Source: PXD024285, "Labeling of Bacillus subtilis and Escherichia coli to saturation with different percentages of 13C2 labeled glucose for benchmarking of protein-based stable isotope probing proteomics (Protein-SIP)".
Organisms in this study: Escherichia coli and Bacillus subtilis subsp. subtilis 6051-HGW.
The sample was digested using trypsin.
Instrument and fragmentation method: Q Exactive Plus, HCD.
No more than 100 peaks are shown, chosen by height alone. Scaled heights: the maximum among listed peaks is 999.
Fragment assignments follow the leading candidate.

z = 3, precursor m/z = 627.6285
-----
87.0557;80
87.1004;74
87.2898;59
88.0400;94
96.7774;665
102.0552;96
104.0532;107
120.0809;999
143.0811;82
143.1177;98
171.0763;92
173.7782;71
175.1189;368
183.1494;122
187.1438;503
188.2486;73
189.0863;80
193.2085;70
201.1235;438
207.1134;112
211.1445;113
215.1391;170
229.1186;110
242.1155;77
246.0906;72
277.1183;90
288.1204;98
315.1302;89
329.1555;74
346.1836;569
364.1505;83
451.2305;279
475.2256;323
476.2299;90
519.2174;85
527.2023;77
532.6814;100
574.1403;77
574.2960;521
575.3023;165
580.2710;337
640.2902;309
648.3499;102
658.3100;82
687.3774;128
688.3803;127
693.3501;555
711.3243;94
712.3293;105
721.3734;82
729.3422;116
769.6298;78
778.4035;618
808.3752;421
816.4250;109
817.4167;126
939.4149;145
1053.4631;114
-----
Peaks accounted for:
y1	175.1189
y3	451.2305
y4	580.2710
y5	693.3501
y6	808.3752
y7	939.4149
y8	1053.4631
b7	658.3100
b8	729.3422
b6-18	527.2023
b7-18	640.2902
b8-18	711.3243
internal-GTE	288.1204
immonium N	87.0557
immonium D	88.0400
immonium E	102.0552
immonium M	104.0532
immonium F	120.0809
Candidates: {"AGTEDALAVNMDLEFER": "high"}
Modified residues: none
Elemental formula: C79H125N21O30S
Precursor mass error: +0.8 ppm
Matched intensity: 39%
Cleavages seen: 9 of 16
From protein: Aconitate hydratase A (citB, P09339)
Location: 143-159
Observed mass: 1879.864 Da
Stretches of unproven order: A1-L7, F15-E16
Further peaks fit a co-eluting peptide: TLEEGQAVSFEIVEGNR, charge 3, m/z 626.65; its peaks: b2 215.1391, y3 346.1836, y4 475.2256, y5 574.2960, y6 687.3774